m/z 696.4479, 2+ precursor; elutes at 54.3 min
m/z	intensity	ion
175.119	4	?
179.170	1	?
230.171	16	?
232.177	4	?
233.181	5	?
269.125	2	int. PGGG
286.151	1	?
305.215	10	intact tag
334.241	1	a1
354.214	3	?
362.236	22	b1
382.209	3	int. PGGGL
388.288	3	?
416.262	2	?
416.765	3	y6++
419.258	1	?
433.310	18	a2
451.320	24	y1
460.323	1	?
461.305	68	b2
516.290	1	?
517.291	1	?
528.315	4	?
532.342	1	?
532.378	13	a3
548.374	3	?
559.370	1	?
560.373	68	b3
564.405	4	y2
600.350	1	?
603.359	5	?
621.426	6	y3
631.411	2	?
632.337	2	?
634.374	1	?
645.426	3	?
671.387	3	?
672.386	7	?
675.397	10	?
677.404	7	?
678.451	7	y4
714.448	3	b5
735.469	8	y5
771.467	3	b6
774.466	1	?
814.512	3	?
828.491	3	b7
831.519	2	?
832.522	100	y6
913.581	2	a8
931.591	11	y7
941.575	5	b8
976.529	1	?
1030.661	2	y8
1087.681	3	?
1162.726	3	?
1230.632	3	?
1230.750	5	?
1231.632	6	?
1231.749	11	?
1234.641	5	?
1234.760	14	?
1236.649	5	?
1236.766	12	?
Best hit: (tmtpro)-GVVPGGGLK(tmtpro)
Confidence: secure, 99%
Not ruled out: none
Mods: a TMTpro tag on the N-terminus and a TMTpro tag on K9 | Precursor mass error: +1.4 ppm | Cleavages seen: 8 of 8 | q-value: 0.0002 | From protein: Eukaryotic translation initiation factor 3 subunit J (EIF3J, O75822) | Position in protein: 225-233 | Neutral mass: 1390.881 Da | Stretches of unproven order: none

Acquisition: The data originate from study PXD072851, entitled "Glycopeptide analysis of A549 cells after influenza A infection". Cleavage enzyme: trypsin. Peptide fragmentation: HCD.